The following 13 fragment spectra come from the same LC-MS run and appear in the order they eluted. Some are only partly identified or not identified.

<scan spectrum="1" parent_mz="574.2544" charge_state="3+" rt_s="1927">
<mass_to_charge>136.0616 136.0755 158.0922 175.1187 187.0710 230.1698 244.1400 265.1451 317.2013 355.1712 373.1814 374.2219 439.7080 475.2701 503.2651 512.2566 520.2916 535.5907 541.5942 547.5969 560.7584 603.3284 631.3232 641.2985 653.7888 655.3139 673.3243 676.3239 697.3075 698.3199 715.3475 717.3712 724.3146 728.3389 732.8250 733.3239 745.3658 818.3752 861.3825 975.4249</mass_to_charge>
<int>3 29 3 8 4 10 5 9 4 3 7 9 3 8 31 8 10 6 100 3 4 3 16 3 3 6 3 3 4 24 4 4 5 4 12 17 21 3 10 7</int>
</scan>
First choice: [TMT6plex]-SGEQNYGERES[Phospho]R
Posterior probability: 99%
Competing matches: nothing close
Molecular formula: C63[13C]4H107N21[15N]O29P | Share of listed intensity explained: 69% | Peptide ends: one end was not made by the enzyme | Stretches of unproven order: Y6-S11
Marked peaks: 136.0755 = Imm-Y | 158.0922 = y(1)-NH3 | 175.1187 = y(1) | 187.0710 = internal-GE | 230.1698 = intact tag | 244.1400 = y(2)-H3PO4 | 265.1451 = y(4)-H3PO4 2+ | 317.2013 = b(1) | 373.1814 = y(3)-H3PO4 | 374.2219 = b(2) | 439.7080 = y(7)-H3PO4 2+ | 475.2701 = a(3) | 503.2651 = b(3) | 541.5942 = precursor-H3PO4 3+ | 560.7584 = y(9)-H3PO4 2+ | 603.3284 = a(4) | 631.3232 = b(4) | 653.7888 = y(11)-H3PO4 2+ | 715.3475 = y(6)-H3PO4 | 717.3712 = a(5) | 728.3389 = b(5)-NH3 | 745.3658 = b(5)

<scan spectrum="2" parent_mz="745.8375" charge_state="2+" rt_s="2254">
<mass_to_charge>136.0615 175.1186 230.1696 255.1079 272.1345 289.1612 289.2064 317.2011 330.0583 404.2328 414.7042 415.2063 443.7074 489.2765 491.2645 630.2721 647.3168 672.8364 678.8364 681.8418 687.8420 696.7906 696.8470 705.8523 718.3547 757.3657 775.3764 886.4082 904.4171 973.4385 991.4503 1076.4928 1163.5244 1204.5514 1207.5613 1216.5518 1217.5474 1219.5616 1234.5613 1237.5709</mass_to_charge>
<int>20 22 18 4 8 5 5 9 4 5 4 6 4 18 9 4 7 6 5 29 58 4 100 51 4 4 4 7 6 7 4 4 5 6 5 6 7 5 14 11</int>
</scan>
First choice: [TMT6plex]-SSSSS[Phospho]QESLNR
Posterior probability: 50%
Competing matches: [TMT6plex]-SSSS[Phospho]SQESLNR, probability 50%
Marked peaks, assuming the first: 175.1186 = y(1) | 230.1696 = intact tag | 272.1345 = y(2)-NH3 | 289.1612 = y(2) | 289.2064 = a(1) | 317.2011 = b(1) | 404.2328 = b(2) | 489.2765 = y(4) | 491.2645 = b(3) | 647.3168 = b(5)-H3PO4 | 696.8470 = precursor-H3PO4 2+ | 775.3764 = b(6)-H3PO4 | 904.4171 = b(7)-H3PO4 | 991.4503 = b(8)-H3PO4 | 1076.4928 = y(10)-H3PO4

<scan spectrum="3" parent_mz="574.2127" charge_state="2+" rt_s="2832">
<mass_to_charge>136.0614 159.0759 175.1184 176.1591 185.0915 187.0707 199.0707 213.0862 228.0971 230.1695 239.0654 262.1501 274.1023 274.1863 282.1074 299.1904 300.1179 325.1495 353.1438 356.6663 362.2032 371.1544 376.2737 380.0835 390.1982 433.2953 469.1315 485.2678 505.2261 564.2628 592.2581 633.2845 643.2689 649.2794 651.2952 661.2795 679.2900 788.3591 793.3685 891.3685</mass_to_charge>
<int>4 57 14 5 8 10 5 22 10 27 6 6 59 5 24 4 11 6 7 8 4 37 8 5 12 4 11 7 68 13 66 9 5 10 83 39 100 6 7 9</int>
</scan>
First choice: [TMT6plex]-C[Carbamidomethyl]DSSPDS[Phospho]A
Posterior probability: 99%
Competing matches: nothing close
Molecular formula: C38[13C]4H68N10[15N]O22PS | Share of listed intensity explained: 82% | Peptide ends: one end was not made by the enzyme | Stretches of unproven order: P5-D6, S7-A8
Marked peaks: 159.0759 = y(2)-H3PO4 | 185.0915 = internal-SP | 213.0862 = internal-PD | 230.1695 = intact tag | 274.1023 = y(3)-H3PO4 | 282.1074 = internal-SPD-H2O | 300.1179 = internal-SPD | 362.2032 = a(1) | 371.1544 = y(4)-H3PO4 | 380.0835 = internal-PDS[Phospho] | 390.1982 = b(1) | 469.1315 = y(4) | 505.2261 = b(2) | 564.2628 = a(3) | 592.2581 = b(3) | 651.2952 = a(4) | 661.2795 = b(4)-H2O | 679.2900 = b(4) | 891.3685 = b(6)

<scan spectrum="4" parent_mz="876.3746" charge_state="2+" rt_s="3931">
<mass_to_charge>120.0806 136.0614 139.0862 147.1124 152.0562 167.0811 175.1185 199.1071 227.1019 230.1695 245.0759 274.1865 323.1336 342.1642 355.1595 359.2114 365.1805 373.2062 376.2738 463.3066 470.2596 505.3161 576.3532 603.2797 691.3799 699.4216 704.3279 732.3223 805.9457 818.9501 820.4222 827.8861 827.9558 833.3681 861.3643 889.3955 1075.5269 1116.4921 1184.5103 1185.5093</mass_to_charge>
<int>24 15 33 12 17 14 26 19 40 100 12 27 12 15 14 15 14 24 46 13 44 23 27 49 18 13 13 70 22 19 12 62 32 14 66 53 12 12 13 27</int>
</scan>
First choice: [TMT6plex]-EEDEEDAY[Phospho]ERR isolated at M+2
Posterior probability: 90%
Competing matches: nothing close
Molecular formula: C65[13C]4H106N18[15N]O32P | Share of listed intensity explained: 32% | Stretches of unproven order: E2-D3, D6-R10
Marked peaks: 175.1185 = y(1) | 230.1695 = intact tag | 359.2114 = b(1) | 603.2797 = b(3) | 704.3279 = a(4) | 732.3223 = b(4) | 833.3681 = a(5) | 861.3643 = b(5)

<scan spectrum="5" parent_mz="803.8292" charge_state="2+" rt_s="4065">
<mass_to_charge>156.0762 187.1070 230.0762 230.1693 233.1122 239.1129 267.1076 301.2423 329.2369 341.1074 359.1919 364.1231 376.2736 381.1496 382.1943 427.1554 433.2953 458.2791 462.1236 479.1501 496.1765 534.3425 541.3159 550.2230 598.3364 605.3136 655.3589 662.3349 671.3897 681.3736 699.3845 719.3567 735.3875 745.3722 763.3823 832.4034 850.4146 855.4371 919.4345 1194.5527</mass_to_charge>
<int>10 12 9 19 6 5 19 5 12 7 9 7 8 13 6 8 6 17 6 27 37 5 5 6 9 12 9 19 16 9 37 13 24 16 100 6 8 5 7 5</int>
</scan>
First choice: [TMT6plex]-VEM[Oxidation]GTSS[Phospho]QNDVD
Posterior probability: 95%
Competing matches: nothing close
Molecular formula: C57[13C]4H101N15[15N]O30PS | Share of listed intensity explained: 54% | Peptide ends: one end was not made by the enzyme | Stretches of unproven order: S7-D10, V11-D12
Marked peaks: 230.1693 = intact tag | 233.1122 = y(2) | 301.2423 = a(1) | 329.2369 = b(1) | 458.2791 = b(2) | 541.3159 = b(3)-CH4SO | 598.3364 = b(4)-CH4SO | 605.3136 = b(3) | 662.3349 = b(4) | 699.3845 = b(5)-CH4SO | 735.3875 = a(5) | 745.3722 = b(5)-H2O | 763.3823 = b(5) | 832.4034 = b(6)-H2O | 850.4146 = b(6) | 919.4345 = b(7)-H3PO4

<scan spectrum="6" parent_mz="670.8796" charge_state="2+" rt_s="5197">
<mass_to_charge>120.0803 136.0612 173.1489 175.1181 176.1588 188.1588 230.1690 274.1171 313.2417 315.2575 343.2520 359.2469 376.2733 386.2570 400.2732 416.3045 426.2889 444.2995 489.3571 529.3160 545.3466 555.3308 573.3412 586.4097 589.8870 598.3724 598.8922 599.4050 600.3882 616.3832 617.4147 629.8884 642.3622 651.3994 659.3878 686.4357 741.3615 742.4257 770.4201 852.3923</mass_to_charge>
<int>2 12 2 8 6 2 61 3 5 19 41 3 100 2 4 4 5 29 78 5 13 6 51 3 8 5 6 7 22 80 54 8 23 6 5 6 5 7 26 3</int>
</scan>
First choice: [TMT6plex]-LTEC[Trioxidation]QLK[TMT6plex]
Posterior probability: 90%
Competing matches: nothing close
Molecular formula: C51[13C]8H103N11[15N]2O19S | Share of listed intensity explained: 67% | Stretches of unproven order: none
Marked peaks: 230.1690 = intact tag | 315.2575 = a(1) | 343.2520 = b(1) | 359.2469 = y(1)-NH3 | 376.2733 = y(1) | 416.3045 = a(2) | 426.2889 = b(2)-H2O | 444.2995 = b(2) | 489.3571 = y(2) | 545.3466 = a(3) | 555.3308 = b(3)-H2O | 573.3412 = b(3) | 599.4050 = y(3)-H2O | 600.3882 = y(3)-NH3 | 617.4147 = y(3) | 852.3923 = b(5)

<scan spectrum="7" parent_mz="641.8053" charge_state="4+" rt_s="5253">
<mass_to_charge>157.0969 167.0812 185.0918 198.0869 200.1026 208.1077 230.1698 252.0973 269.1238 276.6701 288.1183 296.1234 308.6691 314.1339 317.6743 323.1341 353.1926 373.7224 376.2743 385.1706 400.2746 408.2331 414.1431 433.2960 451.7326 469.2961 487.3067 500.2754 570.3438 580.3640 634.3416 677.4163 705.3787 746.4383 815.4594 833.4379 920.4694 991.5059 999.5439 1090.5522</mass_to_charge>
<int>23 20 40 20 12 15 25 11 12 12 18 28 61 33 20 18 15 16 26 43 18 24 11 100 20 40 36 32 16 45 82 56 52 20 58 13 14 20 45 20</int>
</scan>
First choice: [TMT6plex]-VASM[Oxidation]AQSAPSEAPSC[Carbamidomethyl]S[Phospho]PFGK[TMT6plex] isolated at M+1
Posterior probability: 98%
Competing matches: nothing close
Molecular formula: C100[13C]8H174N25[15N]2O38PS2 | Share of listed intensity explained: 69% | Stretches of unproven order: V1-A2, P9-S16
Marked peaks: 157.0969 = internal-PS-CO | 167.0812 = internal-PS-H2O | 185.0918 = internal-PS | 200.1026 = internal-AQ | 230.1698 = intact tag | 288.1183 = internal-SEA | 296.1234 = internal-PSE-H2O | 314.1339 = internal-PSE | 373.7224 = y(5)-H3PO4 2+ | 376.2743 = y(1) | 385.1706 = internal-APSE | 400.2746 = b(2) | 433.2960 = y(2) | 469.2961 = b(3)-H2O | 487.3067 = b(3) | 570.3438 = b(4)-CH4SO | 580.3640 = y(3) | 634.3416 = b(4) | 677.4163 = y(4) | 705.3787 = b(5) | 746.4383 = y(5)-H3PO4 | 833.4379 = b(6) | 920.4694 = b(7) | 991.5059 = b(8) | 1090.5522 = y(8)-H3PO4

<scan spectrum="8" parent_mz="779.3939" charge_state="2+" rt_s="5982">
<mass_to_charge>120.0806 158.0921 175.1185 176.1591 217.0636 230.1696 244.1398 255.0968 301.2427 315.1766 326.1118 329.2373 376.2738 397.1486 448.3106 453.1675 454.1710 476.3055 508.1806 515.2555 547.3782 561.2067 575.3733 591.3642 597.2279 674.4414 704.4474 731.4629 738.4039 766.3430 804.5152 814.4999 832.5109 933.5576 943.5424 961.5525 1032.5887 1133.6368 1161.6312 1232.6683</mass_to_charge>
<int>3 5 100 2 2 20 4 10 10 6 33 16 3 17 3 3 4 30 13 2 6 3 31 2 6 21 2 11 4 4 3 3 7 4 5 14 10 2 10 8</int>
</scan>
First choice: [TMT6plex]-VFVVGTEAEAC[Trioxidation]R
Posterior probability: 90%
Competing matches: nothing close
Molecular formula: C63[13C]4H109N16[15N]O23S | Share of listed intensity explained: 88% | Stretches of unproven order: none
Marked peaks: 120.0806 = Imm-F | 158.0921 = y(1)-NH3 | 175.1185 = y(1) | 230.1696 = intact tag | 301.2427 = a(1) | 326.1118 = y(2) | 329.2373 = b(1) | 397.1486 = y(3) | 448.3106 = a(2) | 476.3055 = b(2) | 508.1806 = y(4)-H2O | 547.3782 = a(3) | 575.3733 = b(3) | 597.2279 = y(5) | 674.4414 = b(4) | 731.4629 = b(5) | 804.5152 = a(6) | 814.4999 = b(6)-H2O | 832.5109 = b(6) | 933.5576 = a(7) | 943.5424 = b(7)-H2O | 961.5525 = b(7) | 1032.5887 = b(8) | 1133.6368 = a(9) | 1161.6312 = b(9) | 1232.6683 = b(10)

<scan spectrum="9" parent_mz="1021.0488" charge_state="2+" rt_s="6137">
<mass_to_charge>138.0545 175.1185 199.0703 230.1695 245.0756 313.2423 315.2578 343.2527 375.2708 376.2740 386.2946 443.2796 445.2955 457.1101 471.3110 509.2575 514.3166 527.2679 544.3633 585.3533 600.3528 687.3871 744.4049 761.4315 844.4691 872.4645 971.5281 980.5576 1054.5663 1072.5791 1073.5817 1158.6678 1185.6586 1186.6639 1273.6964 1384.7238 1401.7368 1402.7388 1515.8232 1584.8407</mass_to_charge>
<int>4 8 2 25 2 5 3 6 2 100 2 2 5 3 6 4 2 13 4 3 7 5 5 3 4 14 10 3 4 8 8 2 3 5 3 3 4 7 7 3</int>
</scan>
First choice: [TMT6plex]-LQESGQVTISELC[Trioxidation]K[TMT6plex]
Posterior probability: 90%
Competing matches: nothing close
Molecular formula: C80[13C]8H151N19[15N]2O31S | Share of listed intensity explained: 76% | Stretches of unproven order: S10-E11
Marked peaks: 230.1695 = intact tag | 315.2578 = a(1) | 343.2527 = b(1) | 376.2740 = y(1) | 471.3110 = b(2) | 509.2575 = y(2)-H2O | 527.2679 = y(2) | 600.3528 = b(3) | 687.3871 = b(4) | 744.4049 = b(5) | 844.4691 = a(6) | 872.4645 = b(6) | 971.5281 = b(7) | 1054.5663 = b(8)-H2O | 1072.5791 = b(8) | 1073.5817 = b(8) M+1 | 1185.6586 = b(9) | 1401.7368 = b(11) | 1402.7388 = b(11) M+1

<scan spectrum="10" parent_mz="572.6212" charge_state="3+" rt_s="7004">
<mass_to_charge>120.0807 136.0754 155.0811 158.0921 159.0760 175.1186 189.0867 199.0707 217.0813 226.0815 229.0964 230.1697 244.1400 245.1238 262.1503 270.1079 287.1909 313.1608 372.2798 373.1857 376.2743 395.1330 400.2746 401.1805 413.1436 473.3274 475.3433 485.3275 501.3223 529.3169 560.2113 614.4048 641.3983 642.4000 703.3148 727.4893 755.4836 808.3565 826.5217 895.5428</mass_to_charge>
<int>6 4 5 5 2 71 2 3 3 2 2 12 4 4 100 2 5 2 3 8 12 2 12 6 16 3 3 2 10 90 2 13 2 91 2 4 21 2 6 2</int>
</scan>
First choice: [TMT6plex]-GLELIASENFC[Trioxidation]SR
Posterior probability: 90%
Competing matches: nothing close
Molecular formula: C69[13C]4H119N18[15N]O26S | Share of listed intensity explained: 90% | Stretches of unproven order: S7-N9
Marked peaks: 120.0807 = Imm-F | 158.0921 = y(1)-NH3 | 159.0760 = internal-AS | 175.1186 = y(1) | 189.0867 = internal-SE-CO | 199.0707 = internal-SE-H2O | 217.0813 = internal-SE | 230.1697 = intact tag | 244.1400 = y(2)-H2O | 245.1238 = y(2)-NH3 | 262.1503 = y(2) | 287.1909 = b(1) | 372.2798 = a(2) | 395.1330 = y(3)-H2O | 400.2746 = b(2) | 413.1436 = y(3) | 501.3223 = a(3) | 529.3169 = b(3) | 560.2113 = y(4) | 614.4048 = a(4) | 642.4000 = b(4) | 727.4893 = a(5) | 755.4836 = b(5) | 826.5217 = b(6) | 895.5428 = b(7)-H2O

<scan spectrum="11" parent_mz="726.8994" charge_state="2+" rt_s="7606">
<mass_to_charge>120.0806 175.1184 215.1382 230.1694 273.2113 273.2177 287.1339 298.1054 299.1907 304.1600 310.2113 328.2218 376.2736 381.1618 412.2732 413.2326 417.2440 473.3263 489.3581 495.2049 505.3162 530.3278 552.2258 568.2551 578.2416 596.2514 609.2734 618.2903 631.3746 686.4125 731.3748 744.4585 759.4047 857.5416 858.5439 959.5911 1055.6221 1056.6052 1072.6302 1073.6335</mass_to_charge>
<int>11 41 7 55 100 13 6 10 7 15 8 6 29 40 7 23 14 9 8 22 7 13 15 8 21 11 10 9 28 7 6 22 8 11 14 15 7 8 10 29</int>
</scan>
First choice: [TMT6plex]-C[Trioxidation]NTLITLIER
Posterior probability: 90%
Competing matches: nothing close
Molecular formula: C58[13C]4H110N15[15N]O21S | Share of listed intensity explained: 48% | Stretches of unproven order: none
Marked peaks: 175.1184 = y(1) | 230.1694 = intact tag | 287.1339 = y(2)-NH3 | 304.1600 = y(2) | 310.2113 = internal-TLI-H2O | 328.2218 = internal-TLI | 381.1618 = b(1) | 417.2440 = y(3) | 495.2049 = b(2) | 530.3278 = y(4) | 568.2551 = a(3) | 578.2416 = b(3)-H2O | 596.2514 = b(3) | 631.3746 = y(5) | 744.4585 = y(6) | 857.5416 = y(7) | 1072.6302 = y(9)

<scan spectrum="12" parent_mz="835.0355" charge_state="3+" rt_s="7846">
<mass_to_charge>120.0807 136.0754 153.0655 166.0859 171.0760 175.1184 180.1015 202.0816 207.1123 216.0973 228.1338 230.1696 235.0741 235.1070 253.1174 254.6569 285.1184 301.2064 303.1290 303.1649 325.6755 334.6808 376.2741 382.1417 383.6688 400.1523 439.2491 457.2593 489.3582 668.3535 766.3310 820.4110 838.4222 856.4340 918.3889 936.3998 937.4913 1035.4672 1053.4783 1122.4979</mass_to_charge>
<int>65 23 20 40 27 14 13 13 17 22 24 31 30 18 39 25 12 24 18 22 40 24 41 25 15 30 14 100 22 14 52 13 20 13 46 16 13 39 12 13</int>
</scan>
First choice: [TMT6plex]-ASS[Phospho]PNSTVSNTSTEGFGGIM[Oxidation]SF
Posterior probability: 80%
Competing matches: [TMT6plex]-AS[Phospho]SPNSTVSNTSTEGFGGIM[Oxidation]SF, probability 10%
Marked peaks, assuming the first: 120.0807 = Imm-F | 166.0859 = y(1) | 202.0816 = internal-NS | 216.0973 = internal-NT | 228.1338 = internal-GGI | 230.1696 = intact tag | 235.0741 = internal-M[Oxidation]S | 235.1070 = y(2)-H2O | 253.1174 = y(2) | 285.1184 = internal-NST-H2O | 301.2064 = b(1) | 303.1290 = internal-NST | 382.1417 = y(3)-H2O | 400.1523 = y(3) | 457.2593 = b(3)-H3PO4 | 668.3535 = b(5)-H3PO4 | 766.3310 = b(5) | 856.4340 = b(7)-H3PO4 | 936.3998 = b(7)-H2O | 1035.4672 = b(8)-H2O | 1053.4783 = b(8) | 1122.4979 = b(9)-H2O

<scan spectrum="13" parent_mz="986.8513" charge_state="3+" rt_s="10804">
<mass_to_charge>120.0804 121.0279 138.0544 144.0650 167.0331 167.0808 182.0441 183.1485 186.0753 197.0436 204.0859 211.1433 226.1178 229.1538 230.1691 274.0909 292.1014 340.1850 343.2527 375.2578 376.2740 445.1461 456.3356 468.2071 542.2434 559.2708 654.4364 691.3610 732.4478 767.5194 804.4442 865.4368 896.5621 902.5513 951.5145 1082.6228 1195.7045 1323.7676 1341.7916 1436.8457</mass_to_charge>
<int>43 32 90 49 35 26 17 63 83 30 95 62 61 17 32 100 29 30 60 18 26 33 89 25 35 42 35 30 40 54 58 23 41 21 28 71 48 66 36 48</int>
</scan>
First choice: [TMT6plex]-IIPTLEEGLQLPS[Phospho]PTATSQLPLESD
Posterior probability: 50%
Competing matches: [TMT6plex]-IIPTLEEGLQLPSPTATS[Phospho]QLPLESD, probability 10%; [TMT6plex]-IIPTLEEGLQLPSPTATSQLPLES[Phospho]D, probability 10%; [TMT6plex]-IIPTLEEGLQLPSPT[Phospho]ATSQLPLESD, probability 5%; another sequence or form, probability 25%
Marked peaks, assuming the first: 230.1691 = intact tag | 340.1850 = internal-PLE | 343.2527 = b(1) | 456.3356 = b(2) | 542.2434 = y(5)-H2O | 654.4364 = b(4) | 767.5194 = b(5) | 896.5621 = b(6) | 1082.6228 = b(8) | 1195.7045 = b(9) | 1323.7676 = b(10) | 1436.8457 = b(11)

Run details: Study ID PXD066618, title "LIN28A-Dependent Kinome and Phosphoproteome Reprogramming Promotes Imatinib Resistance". The sample was sourced from Homo sapiens. The study compares the proteome and phosphoproteome of the K562 chronic myeloid leukemia cell line with an imatinib-resistant derivative (ImR), cultured with or without imatinib, to find mediators of tyrosine kinase inhibitor resistance. Further TMT plexes compare ImR cells with LIN28A shRNA knockdown against scrambled control, and K562 cells overexpressing LIN28A against empty vector. Each run is a high-pH fraction of one multiplexed TMT-11plex pool, so conditions are mixed within each run. The sample: material: cells; medium: IMDM with GlutaMAX and 10% fetal bovine serum; extract: pSer/pThr phosphopeptides (Ti4+-IMAC). Proteins were cut into peptides with trypsin. Acquired on Q Exactive Plus with HCD.